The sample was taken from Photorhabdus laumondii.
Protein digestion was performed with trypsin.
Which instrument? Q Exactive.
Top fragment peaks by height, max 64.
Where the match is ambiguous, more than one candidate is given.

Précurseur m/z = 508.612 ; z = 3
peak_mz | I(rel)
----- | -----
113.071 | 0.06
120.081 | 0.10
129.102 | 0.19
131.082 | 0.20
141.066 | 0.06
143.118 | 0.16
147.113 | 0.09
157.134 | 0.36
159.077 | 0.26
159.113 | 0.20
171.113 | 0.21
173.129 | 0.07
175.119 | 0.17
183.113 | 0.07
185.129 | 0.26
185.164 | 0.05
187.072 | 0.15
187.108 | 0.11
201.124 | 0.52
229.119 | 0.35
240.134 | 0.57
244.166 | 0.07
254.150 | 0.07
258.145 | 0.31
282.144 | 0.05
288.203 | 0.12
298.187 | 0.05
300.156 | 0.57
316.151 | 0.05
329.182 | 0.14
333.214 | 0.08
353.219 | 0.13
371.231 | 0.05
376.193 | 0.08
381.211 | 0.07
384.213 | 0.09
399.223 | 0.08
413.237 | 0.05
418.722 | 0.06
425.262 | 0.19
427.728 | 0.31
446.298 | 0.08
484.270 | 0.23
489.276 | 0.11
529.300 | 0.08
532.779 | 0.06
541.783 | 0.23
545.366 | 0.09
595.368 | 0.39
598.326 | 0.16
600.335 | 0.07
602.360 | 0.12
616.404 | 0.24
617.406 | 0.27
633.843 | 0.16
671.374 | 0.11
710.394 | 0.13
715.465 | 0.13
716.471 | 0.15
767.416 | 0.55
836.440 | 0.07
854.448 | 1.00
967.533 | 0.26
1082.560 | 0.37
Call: ASVALDLSGDGLHIR [0.99]
Modified residues: none
Intensity explained: 72%
Bond coverage: 12 of 14
Measured neutral mass: 1522.814 Da
Residues whose order the peaks leave open: A1-S2, G11-L12
Explained peaks:
175.119 y(1)
288.203 y(2)
425.262 y(3)
595.368 y(5)
298.187 y(5)(2+)
710.394 y(6)
767.416 y(7)
384.213 y(7)(2+)
854.448 y(8)
427.728 y(8)(2+)
967.533 y(9)
484.270 y(9)(2+)
1082.560 y(10)
541.783 y(10)(2+)
598.326 y(11)(2+)
633.843 y(12)(2+)
159.077 b(2)
258.145 b(3)
329.182 b(4)
836.440 y(8)-18
418.722 y(8)-18(2+)
532.779 y(10)-18(2+)
141.066 b(2)-18
240.134 b(3)-18
131.082 a(2)
143.118 internal VA-28
157.134 internal AL-28
159.113 internal SV-28
171.113 internal VA
173.129 internal LS-28
183.113 internal LS-18
185.129 internal AL
187.108 internal SV
201.124 internal LS
229.119 internal LD
316.151 internal DLS
371.231 internal SVAL
413.237 internal ALDL
Probably co-isolated: EGLVAVISVK (2+), giving y(1) 147.113, b(2) 187.072, b(3) 300.156, y(3) 333.214, b(4) 399.223, y(4) 446.298, y(5) 545.366, y(6) 616.404, y(7) 715.465